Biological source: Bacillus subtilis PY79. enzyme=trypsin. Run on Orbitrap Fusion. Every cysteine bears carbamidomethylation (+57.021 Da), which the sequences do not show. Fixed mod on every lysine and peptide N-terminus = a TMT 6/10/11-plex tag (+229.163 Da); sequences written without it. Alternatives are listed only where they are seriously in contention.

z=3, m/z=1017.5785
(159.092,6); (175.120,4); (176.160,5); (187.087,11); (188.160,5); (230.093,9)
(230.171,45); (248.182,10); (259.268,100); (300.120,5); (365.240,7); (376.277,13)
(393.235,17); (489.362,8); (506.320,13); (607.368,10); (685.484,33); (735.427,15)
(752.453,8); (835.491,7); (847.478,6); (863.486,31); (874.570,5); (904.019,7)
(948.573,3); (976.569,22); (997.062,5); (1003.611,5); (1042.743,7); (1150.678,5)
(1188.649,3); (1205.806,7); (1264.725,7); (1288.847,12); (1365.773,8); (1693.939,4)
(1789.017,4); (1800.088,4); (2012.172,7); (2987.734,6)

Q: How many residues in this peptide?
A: 19 residues long.

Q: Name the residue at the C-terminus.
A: The residue is lysine (K).

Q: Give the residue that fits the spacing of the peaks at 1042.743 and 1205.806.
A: A gap of 163.063 fits tyrosine (Y), residue mass 163.063.

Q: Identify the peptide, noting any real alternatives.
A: YLTQQLPDSYFIM[+15.9949]YKPVLK (0.99)

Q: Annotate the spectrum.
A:
ion	m/z
y1	376.277
y2	489.362
y4	685.484
y5	1042.743
y6	1205.806
b1	393.235
b2	506.320
b3	607.368
b4	735.427
b5	863.486
b6	976.569
b8	1188.649
y7-64	1288.847
a1	365.240
a5	835.491
a6	948.573
internal PDS	300.120
cleaved tag	230.171

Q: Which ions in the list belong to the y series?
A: y1, y2, y4, y5 and y6.

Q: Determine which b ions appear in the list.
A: b1, b2, b3, b4, b5, b6 and b8.